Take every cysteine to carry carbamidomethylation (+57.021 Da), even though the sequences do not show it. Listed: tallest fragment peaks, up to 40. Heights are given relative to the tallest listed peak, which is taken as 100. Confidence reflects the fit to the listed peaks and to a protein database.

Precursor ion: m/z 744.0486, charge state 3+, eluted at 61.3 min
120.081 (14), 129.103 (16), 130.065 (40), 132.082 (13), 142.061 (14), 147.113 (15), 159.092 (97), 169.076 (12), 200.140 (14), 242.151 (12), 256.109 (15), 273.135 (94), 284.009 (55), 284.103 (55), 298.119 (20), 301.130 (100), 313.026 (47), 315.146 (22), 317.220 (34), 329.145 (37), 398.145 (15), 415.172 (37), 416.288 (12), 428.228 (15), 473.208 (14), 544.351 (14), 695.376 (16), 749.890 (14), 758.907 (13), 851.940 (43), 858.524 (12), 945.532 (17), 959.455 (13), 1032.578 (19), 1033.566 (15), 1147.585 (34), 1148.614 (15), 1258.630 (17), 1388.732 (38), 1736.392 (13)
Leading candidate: NWNIWQIQDSSGKEQVGIK
Confidence in the match: firm, 99%
Modifications: none | Chemical formula: C99H152N28O31 | Monoisotopic mass: 2229.1178 Da | Share of listed intensity explained: 66% | Backbone bonds with an ion: 12 of 18 | Source protein: Collagen alpha-1(IX) chain (COL9A1, P20849) | Protein positions: 127-145 | Organism: Homo sapiens | Residues whose order the peaks leave open: N1-W2, I7-Q8, S11-E14, G17-I18
Peaks accounted for:
m/z 147.113: y(1)
m/z 317.220: y(3)
m/z 416.288: y(4)
m/z 544.351: y(5)
m/z 945.532: y(9)
m/z 1032.578: y(10)
m/z 1147.585: y(11)
m/z 1388.732: y(13)
m/z 758.907: y(14)^2+
m/z 851.940: y(15)^2+
m/z 301.130: b(2)
m/z 415.172: b(3)
m/z 129.103: y(1)-H2O
m/z 1258.630: y(12)-NH3
m/z 749.890: y(14)-H2O^2+
m/z 284.103: b(2)-NH3
m/z 398.145: b(3)-NH3
m/z 273.135: a(2)
m/z 242.151: int. QI
m/z 315.146: int. WQ
m/z 428.228: int. IWQ
m/z 159.092: Imm-W

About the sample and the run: The sample was taken from Homo sapiens. Proteins were proteolysed with trypsin. Fragmentation by HCD.